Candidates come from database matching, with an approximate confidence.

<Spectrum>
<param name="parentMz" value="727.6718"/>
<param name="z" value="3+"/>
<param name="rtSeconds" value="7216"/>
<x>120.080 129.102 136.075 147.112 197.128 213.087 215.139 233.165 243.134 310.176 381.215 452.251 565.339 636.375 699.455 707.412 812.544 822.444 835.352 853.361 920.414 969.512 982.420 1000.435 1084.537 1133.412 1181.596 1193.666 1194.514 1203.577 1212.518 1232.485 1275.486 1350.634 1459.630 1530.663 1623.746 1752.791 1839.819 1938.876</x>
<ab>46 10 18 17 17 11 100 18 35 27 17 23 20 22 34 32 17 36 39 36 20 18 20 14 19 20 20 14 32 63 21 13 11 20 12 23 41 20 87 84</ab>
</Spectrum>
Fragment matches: {"y1": 147.112, "y2": 310.176, "y3": 381.215, "y4": 452.251, "y5": 565.339, "y6": 636.375, "y7": 707.412, "y8": 822.444, "y9": 969.512, "y10": 1084.537, "y11": 1181.596, "y15": 1623.746, "y16": 1752.791, "y17": 1839.819, "y17(2+)": 920.414, "y18": 1938.876, "b2": 243.134, "b8": 853.361, "b9": 1000.435, "b11": 1212.518, "y1-18": 129.102, "b8-18": 835.352, "b9-18": 982.420, "b11-18": 1194.514, "a2": 215.139, "int PD": 213.087, "Imm-F": 120.080, "Imm-Y": 136.075}
Potential peptides:
#1 EIVSEGTDFPDFDAALAAYK with a sodium ion in place of a proton (+21.982 Da); the site is not settled | highly likely, 90%

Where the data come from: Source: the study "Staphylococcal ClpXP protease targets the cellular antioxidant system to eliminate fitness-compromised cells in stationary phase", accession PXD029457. Biological source: Staphylococcus aureus. The sample was digested using trypsin. Measurements were performed with Orbitrap Fusion Lumos as the instrument.